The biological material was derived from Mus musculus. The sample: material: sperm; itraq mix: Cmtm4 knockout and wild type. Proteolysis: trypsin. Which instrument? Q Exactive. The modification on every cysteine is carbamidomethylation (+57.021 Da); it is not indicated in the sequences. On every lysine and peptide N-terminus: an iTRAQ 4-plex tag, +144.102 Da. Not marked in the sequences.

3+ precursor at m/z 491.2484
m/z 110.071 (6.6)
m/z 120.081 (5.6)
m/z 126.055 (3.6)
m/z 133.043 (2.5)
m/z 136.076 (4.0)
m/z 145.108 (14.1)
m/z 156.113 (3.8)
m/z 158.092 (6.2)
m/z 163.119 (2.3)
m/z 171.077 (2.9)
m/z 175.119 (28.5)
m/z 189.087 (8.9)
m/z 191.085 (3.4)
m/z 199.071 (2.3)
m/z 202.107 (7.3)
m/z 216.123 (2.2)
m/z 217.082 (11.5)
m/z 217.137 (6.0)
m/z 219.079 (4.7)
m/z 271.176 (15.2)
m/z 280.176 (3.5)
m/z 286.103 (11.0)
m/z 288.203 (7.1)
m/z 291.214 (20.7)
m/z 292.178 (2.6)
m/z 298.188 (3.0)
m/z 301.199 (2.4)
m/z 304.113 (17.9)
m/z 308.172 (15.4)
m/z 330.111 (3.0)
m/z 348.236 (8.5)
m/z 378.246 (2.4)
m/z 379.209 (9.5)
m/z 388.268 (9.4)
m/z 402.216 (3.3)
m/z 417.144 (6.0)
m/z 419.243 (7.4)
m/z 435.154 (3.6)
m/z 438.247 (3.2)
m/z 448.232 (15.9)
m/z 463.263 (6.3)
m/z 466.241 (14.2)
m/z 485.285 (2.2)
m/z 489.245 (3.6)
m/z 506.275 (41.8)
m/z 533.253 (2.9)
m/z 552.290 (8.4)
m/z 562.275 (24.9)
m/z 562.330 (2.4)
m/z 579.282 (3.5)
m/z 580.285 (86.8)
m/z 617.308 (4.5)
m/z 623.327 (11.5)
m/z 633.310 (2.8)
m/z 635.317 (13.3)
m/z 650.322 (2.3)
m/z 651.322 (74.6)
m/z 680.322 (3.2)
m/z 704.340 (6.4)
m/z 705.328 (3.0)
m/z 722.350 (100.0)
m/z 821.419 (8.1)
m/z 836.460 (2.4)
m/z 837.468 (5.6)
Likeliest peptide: YASNAVSESMIR - 99%
Modified residues: only the fixed ones
Theoretical neutral mass: 1470.7259 Da
Error: -1.7 ppm
Explained intensity: 82%
Precursor neutral mass: 1470.723 Da
Residues whose order the peaks leave open: none
Ion assignments:
mz,ion
136.076,imm(Y)
145.108,cleaved tag
158.092,y_1-17
175.119,y_1
189.087,int. SE-28
191.085,int. SM-28
199.071,int. SE-18
217.082,int. SE
219.079,int. SM
271.176,y_2-17
280.176,a_1
286.103,int. SES-18
288.203,y_2
304.113,int. SES
308.172,b_1
379.209,b_2
402.216,y_3-17
419.243,y_3
435.154,int. SESM
438.247,a_3
448.232,b_3-18
466.241,b_3
489.245,y_4-17
506.275,y_4
552.290,a_4
562.275,b_4-18
580.285,b_4
617.308,y_5-18
623.327,a_5
633.310,b_5-18
635.317,y_5
651.322,b_5
704.340,y_6-18
705.328,y_6-17
722.350,y_6
821.419,y_7